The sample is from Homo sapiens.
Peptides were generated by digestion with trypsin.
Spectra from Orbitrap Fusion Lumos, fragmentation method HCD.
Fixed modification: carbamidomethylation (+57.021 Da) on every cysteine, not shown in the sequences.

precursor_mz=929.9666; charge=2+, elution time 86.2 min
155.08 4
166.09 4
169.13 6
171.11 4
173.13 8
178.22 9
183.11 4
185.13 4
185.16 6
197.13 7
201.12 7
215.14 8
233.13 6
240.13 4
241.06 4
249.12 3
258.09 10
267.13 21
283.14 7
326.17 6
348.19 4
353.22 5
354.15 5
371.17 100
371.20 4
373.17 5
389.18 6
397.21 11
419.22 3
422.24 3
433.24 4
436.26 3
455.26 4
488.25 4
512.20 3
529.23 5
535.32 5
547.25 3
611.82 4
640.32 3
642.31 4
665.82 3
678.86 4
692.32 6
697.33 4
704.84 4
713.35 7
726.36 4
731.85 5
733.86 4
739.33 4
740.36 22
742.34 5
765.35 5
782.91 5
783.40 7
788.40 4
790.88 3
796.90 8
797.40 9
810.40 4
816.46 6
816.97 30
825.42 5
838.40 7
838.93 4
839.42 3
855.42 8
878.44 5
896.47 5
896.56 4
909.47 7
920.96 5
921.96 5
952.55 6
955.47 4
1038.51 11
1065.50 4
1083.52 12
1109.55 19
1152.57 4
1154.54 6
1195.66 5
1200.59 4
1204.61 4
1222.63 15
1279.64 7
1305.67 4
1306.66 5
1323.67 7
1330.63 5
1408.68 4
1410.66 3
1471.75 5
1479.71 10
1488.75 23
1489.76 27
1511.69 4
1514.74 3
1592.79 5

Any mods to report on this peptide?
No, none to report.

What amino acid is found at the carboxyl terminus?
F = phenylalanine.

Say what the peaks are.
166.09 (y1 +F), 267.13 (y2 +T), 1488.75 (y14), 258.09 (b2 +CP), 371.17 (b3 +L), 697.33 (b7), 825.42 (b8 +K), 1083.52 (b10 +EE), 1279.64 (b12 +PV), 640.32 (b12^2+), 1408.68 (b13 +E), 704.84 (b13^2+), 1479.71 (b14 +A), 740.36 (b14^2+), 1592.79 (b15 +L), 796.90 (b15^2+), 249.12 (y2-18), 433.24 (y4-18), 1065.50 (b10-18), 731.85 (b14-17^2+), 920.96 (precursor-18^2+), 326.17 (internal-EPV), 397.21 (internal-PVEA), 455.26 (internal-PGTAK), 797.40 (b15^2+ isotope), 1489.76 (y14 isotope)

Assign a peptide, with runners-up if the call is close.
- CPLPGTAKEEPVEALTF (0.99)

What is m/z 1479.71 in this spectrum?
The m/z 1479.71 peak is b14, meaning the first 14 residues (CPLPGTAKEEPVEA), charge 1+.

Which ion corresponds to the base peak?
The ion at m/z 371.17 is b3, corresponding to the first 3 residues (CPL), charge 1+.

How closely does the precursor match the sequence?
Expected m/z 929.9664; deviation +0.2 ppm.

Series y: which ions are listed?
y1, y2 and y14.